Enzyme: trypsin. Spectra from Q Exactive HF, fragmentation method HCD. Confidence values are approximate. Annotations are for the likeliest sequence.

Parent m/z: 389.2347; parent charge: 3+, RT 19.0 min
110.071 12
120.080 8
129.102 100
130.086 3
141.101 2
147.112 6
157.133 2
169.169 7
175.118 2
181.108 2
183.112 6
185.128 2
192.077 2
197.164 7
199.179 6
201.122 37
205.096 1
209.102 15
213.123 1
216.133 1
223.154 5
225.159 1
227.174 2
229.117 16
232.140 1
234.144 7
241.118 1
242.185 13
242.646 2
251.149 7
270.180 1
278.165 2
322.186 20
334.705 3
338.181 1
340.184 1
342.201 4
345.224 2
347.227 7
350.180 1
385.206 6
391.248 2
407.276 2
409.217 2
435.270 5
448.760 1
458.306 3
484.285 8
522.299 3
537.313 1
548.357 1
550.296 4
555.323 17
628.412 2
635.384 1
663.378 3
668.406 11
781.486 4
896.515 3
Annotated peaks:
| m/z | ion |
|---|---|
| 147.11 | y1 +K |
| 234.14 | y2 +S |
| 347.23 | y3 +I |
| 484.29 | y4 +H |
| 242.65 | y4 2+ |
| 555.32 | y5 +A |
| 278.17 | y5 2+ |
| 668.41 | y6 +I |
| 334.71 | y6 2+ |
| 781.49 | y7 +L |
| 391.25 | y7 2+ |
| 896.52 | y8 +D |
| 448.76 | y8 2+ |
| 270.18 | b2 +[+57.0215]-VL |
| 385.21 | b3 +D |
| 130.09 | y1-NH3 |
| 216.13 | y2-H2O |
| 537.31 | y5-H2O |
| 129.10 | a1 |
| 242.19 | a2 |
| 157.13 | int(IA-CO) |
| 181.11 | int(AH-CO) |
| 183.11 | int(IS-H2O) |
| 185.13 | int(IA) |
| 199.18 | int(LI-CO) |
| 201.12 | int(IS) |
| 209.10 | int(AH) |
| 223.15 | int(HI-CO) |
| 227.17 | int(LI) |
| 229.12 | int(LD) |
| 251.15 | int(HI) |
| 322.19 | int(IAH) |
| 338.18 | int(HIS) |
| 342.20 | int(LDL) |
| 409.22 | int(AHIS) |
| 435.27 | int(LIAH) |
| 110.07 | H immonium |
Peptide call: [+57.0215]-VLDLIAHISK
Match confidence: 0.70
Measured neutral mass: 1164.682 Da